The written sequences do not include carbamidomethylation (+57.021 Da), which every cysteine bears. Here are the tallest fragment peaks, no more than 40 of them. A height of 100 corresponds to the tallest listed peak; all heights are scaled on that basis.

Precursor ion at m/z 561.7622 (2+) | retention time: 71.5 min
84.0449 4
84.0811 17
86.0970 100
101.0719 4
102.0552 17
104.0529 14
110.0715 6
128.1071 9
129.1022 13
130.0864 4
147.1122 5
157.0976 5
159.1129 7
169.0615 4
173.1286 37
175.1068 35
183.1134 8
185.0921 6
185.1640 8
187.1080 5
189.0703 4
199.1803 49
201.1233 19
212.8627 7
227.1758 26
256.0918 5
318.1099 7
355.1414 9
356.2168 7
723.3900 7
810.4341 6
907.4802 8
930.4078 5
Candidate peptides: {"LIEMGMEGSVG": 0.90}
PTMs: none | Calculated monoisotopic mass: 1121.5097 Da | Precursor mass error: +0.1 ppm | Explained intensity: 61% | Bonds covered: 3 of 10 | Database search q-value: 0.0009
Fragment matches:
y2	175.1068
b2	227.1758
b3	356.2168
y2-H2O	157.0976
b9-H2O	930.4078
a2	199.1803
internal-SV-CO	159.1129
internal-SV	187.1080
internal-MG	189.0703
internal-EMG	318.1099
immonium E-H2O	84.0449
immonium L/I	86.0970
immonium E	102.0552
immonium M	104.0529

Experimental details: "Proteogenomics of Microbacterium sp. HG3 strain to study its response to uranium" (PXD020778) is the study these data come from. The biological material was derived from Microbacterium sp. Conditions of this sample: strain: HG3. Proteins were proteolysed with trypsin. Recorded on Q Exactive HF.